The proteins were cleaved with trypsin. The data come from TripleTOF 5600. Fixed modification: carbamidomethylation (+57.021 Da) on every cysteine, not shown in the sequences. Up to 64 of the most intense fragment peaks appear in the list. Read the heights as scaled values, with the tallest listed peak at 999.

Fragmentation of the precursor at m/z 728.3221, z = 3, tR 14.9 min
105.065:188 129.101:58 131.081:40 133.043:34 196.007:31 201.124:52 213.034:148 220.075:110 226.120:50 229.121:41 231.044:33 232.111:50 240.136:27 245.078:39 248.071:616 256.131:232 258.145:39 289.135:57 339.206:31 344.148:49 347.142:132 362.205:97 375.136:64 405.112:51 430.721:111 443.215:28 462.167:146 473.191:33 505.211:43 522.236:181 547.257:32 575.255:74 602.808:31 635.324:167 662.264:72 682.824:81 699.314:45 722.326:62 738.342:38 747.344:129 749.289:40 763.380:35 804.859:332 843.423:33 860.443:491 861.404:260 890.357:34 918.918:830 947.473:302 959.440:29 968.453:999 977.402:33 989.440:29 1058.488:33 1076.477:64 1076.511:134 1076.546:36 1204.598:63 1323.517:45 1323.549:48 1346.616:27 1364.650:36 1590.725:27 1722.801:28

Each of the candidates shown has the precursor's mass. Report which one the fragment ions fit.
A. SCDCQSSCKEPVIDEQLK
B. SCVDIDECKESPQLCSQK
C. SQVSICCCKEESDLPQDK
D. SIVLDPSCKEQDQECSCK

SCVDIDECKESPQLCSQK, option B. How many b and y ions match? 2 for A, 23 for B, 0 for C and 1 for D.

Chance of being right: 99%
Explained peaks:
| m/z | ion |
|---|---|
| 968.453 | y16^2 |
| 918.918 | y15^2 |
| 248.071 | b2 |
| 860.443 | y7 |
| 804.859 | y13^2 |
| 947.473 | y8 |
| 861.404 | y14^2 |
| 522.236 | y4 |
| 635.324 | y5 |
| 462.167 | b4 |
| 1076.511 | y9 |
| 347.142 | b3 |
| 747.344 | y12^2 |
| 430.721 | y7^2 |
| 220.075 | a2 |
| 362.205 | y3 |
| 682.824 | y11^2 |
| 575.255 | b5 |
| 662.264 | b11^2 |
| 375.136 | CVD internal |
| 1204.598 | y10 |
| 722.326 | prec-H2O^3 |
| 129.101 | y1-H2O |
| 289.135 | CK internal |
| 201.124 | DI-CO internal |
| 405.112 | DEC internal |
| 226.120 | PQ internal |
| 344.148 | DID internal |
| 1323.517 | b11 |
| 699.314 | y17^3 |
| 505.211 | y4-NH3 |
| 229.121 | DI internal |
| 258.145 | y2-NH3 |
| 245.078 | DE internal |
| 738.342 | y12-H2O^2 |
| 1364.650 | y11 |
| 763.380 | y6 |
| 133.043 | immonium C(cam) |
| 473.191 | DIDE internal |
| 843.423 | y7-NH3 |
| 1058.488 | y9-H2O |
| 547.257 | a5 |
| 602.808 | y10^2 |
| 339.206 | PQL internal |
| 959.440 | y16-H2O^2 |
| 443.215 | VDID internal |
| 1590.725 | y13-H2O |
| 1346.616 | y11-H2O |